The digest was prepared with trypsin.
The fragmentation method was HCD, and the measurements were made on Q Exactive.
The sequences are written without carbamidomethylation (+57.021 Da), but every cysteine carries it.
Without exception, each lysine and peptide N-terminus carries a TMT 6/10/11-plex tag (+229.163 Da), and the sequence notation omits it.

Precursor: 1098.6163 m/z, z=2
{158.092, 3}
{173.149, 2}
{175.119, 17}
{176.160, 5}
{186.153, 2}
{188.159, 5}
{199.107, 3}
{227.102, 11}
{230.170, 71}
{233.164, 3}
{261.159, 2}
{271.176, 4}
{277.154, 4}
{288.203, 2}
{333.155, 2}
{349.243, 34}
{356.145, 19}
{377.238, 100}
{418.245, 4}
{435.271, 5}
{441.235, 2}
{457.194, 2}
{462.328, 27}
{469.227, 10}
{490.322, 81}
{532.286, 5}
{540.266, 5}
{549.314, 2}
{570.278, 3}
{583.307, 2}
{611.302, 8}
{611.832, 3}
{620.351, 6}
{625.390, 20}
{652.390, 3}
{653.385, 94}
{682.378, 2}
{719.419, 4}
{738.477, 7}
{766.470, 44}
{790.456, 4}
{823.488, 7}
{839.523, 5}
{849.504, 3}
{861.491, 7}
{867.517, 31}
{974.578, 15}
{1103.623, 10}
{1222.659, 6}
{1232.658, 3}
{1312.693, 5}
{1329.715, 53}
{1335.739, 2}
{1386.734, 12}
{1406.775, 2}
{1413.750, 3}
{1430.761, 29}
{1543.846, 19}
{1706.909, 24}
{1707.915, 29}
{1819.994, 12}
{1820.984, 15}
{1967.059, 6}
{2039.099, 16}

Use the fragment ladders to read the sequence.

The precursor is at m/z 1098.6163, its charge is 2+, and its neutral mass is 2195.218 Da.

We read the y series from the C-terminus, starting from water plus a proton (19.018):
y1 175.119: +156.101 = R
y2 288.203: +113.084 = L/I
y3 435.271: +147.068 = F
y4 549.314: +114.043 = N
y5 620.351: +71.037 = A
y6 719.419: +99.068 = V
y7 790.456: +71.037 = A
y8 861.491: +71.035 = A
y9 974.578: +113.087 = L/I
y10 1103.623: +129.045 = E
y11 1232.658: +129.035 = E
y12 1329.715: +97.057 = P
y13 1430.761: +101.046 = T
y14 1543.846: +113.085 = L/I
y15 1706.909: +163.063 = Y
y16 1819.994: +113.085 = L/I
MH+ minus the last y ion: 376.23 = F with the terminal +229.16

b ions, from the N-terminus, starting at a proton (1.007):
b1 377.238: +376.231 = F with the terminal +229.16
b2 490.322: +113.084 = L/I
b3 653.385: +163.063 = Y
b4 766.470: +113.085 = L/I
b5 867.517: +101.047 = T
b(n) 1222.659: +355.142 = a gap of unknown composition
b(n) 1335.739: +113.080 = L/I
b(n) 1406.775: +71.036 = A

The peptide that matches is FIYITPEELAAVANFIR, with a calculated mass of 2195.219 Da. These steps cannot tell L from I.

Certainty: almost certain, 99%
Explained peaks:
158.092 y1-NH3
175.119 y1
199.107 internal-TP
227.102 internal-PE
230.170 whole tag
233.164 internal-FI-CO
261.159 internal-FI
271.176 y2-NH3
277.154 internal-IY
288.203 y2
333.155 internal-ANF
349.243 a1
356.145 internal-PEE
377.238 b1
418.245 y3-NH3
435.271 y3
441.235 internal-ITPE
457.194 internal-TPEE
462.328 a2
469.227 internal-PEEL
490.322 b2
532.286 y4-NH3
540.266 internal-PEELA
549.314 y4
611.302 internal-PEELAA
620.351 y5
625.390 a3
653.385 b3
719.419 y6
738.477 a4
766.470 b4
790.456 y7
839.523 a5
849.504 b5-H2O
861.491 y8
867.517 b5
974.578 y9
1103.623 y10
1222.659 b8
1232.658 y11
1312.693 y12-NH3
1329.715 y12
1335.739 b9
1406.775 b10
1430.761 y13
1543.846 y14
1706.909 y15
1707.915 y15+i
1819.994 y16
1820.984 y16+i